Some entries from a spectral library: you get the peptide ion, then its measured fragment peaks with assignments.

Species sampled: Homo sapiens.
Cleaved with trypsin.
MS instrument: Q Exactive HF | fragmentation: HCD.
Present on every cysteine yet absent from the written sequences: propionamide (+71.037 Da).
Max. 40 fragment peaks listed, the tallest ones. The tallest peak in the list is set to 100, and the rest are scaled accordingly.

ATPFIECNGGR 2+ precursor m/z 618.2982
(86.097 47) "Imm-L/I";
(101.071 10);
(102.055 10) "Imm-E";
(104.053 7);
(110.072 10);
(120.081 51) "Imm-F";
(129.102 89);
(136.076 14);
(145.097 10) "a_2";
(147.113 7);
(169.134 10);
(171.077 9);
(171.113 8);
(173.092 6) "b_2";
(173.129 9);
(175.119 28) "y_1";
(201.123 15);
(215.139 10);
(217.134 31);
(242.186 8);
(245.129 30);
(272.171 100);
(318.145 13);
(346.139 13);
(532.254 25) "y_9++";
(561.302 11);
(577.252 14) "y_5";
(631.354 9);
(701.393 11);
(706.293 33) "y_6";
(732.399 28);
(819.377 34) "y_7";
(830.436 14);
(831.456 13);
(966.443 20) "y_8";
(993.498 38);
(1063.498 8) "y_9";
(1064.517 8);
(1075.468 8);
(1146.504 12)
Confidence: almost certain, 99%

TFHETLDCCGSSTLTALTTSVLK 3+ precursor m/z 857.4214
(185.128 13) "int. AL";
(185.165 8);
(187.143 7);
(204.086 25);
(213.086 9);
(260.196 15) "y_2";
(287.172 9);
(332.196 29);
(446.289 9) "y_4";
(538.685 8);
(547.343 9) "y_5";
(616.260 23) "b_5";
(619.229 11);
(648.391 29) "y_6";
(665.034 9);
(668.344 12);
(703.620 9);
(711.347 11) "b_6-H2O";
(761.472 44) "y_7";
(804.612 9);
(815.390 13);
(829.454 9);
(832.507 32) "y_8";
(843.117 9);
(844.383 43) "b_7";
(864.385 10);
(927.414 8);
(933.561 100) "y_9";
(969.086 9);
(1018.430 10) "b_8";
(1046.645 12) "y_10";
(1047.640 25);
(1085.536 15);
(1200.562 39);
(1250.484 11);
(1271.593 46);
(1281.685 10);
(1378.759 10) "y_14";
(1384.684 27);
(1861.162 10)
Confidence: almost certain, 99%

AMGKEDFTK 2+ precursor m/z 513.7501
(72.082 5);
(74.061 10) "Imm-T";
(84.082 39) "Imm-K-NH3";
(86.097 10);
(91.876 4);
(101.072 5);
(104.053 17) "Imm-M";
(110.072 27);
(120.081 13) "Imm-F";
(127.087 100);
(129.103 61) "y_1-H2O";
(130.087 23) "y_1-NH3";
(136.076 10);
(147.113 31) "y_1";
(154.804 4);
(155.082 4);
(166.061 41);
(175.090 65) "a_2";
(178.134 5);
(186.058 4);
(186.124 19);
(203.085 14) "b_2";
(223.155 20);
(234.124 23);
(248.161 11) "y_2";
(251.151 57);
(395.228 11) "y_3";
(412.711 29) "y_7++";
(478.231 21) "y_8++";
(510.255 12) "y_4";
(577.263 9);
(581.300 5);
(619.244 4);
(621.290 4) "y_5-H2O";
(639.301 16) "y_5";
(713.421 34);
(767.388 4) "y_6";
(777.418 41);
(806.408 4) "y_7-H2O";
(824.413 51) "y_7"
Confidence: almost certain, 99%

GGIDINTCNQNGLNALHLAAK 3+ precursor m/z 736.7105
(175.119 12);
(183.112 13);
(200.139 17) "a_3";
(201.123 29) "y_2-NH3";
(216.098 12) "int. NT";
(218.149 15) "y_2";
(228.133 32) "b_3";
(229.118 21) "int. ID";
(244.165 41);
(272.174 14);
(286.139 11) "int. GID";
(289.186 24) "y_3";
(317.145 21);
(341.217 100);
(343.160 76) "b_4";
(402.270 16) "y_4";
(416.212 12);
(428.248 17) "a_5";
(456.244 13) "b_5";
(539.332 25) "y_5";
(593.797 11);
(652.412 11) "y_6";
(667.417 17);
(723.450 12) "y_7";
(729.351 14);
(769.399 11) "y_14++";
(780.493 18);
(781.507 12);
(820.423 16);
(837.493 33) "y_8";
(868.431 17) "y_16-NH3++";
(876.935 14) "y_16++";
(893.577 19);
(957.430 23);
(991.503 12);
(1007.599 20) "y_10";
(1056.663 30);
(1057.646 30);
(1121.649 16) "y_11";
(1363.742 16) "y_13"
Confidence: almost certain, 99%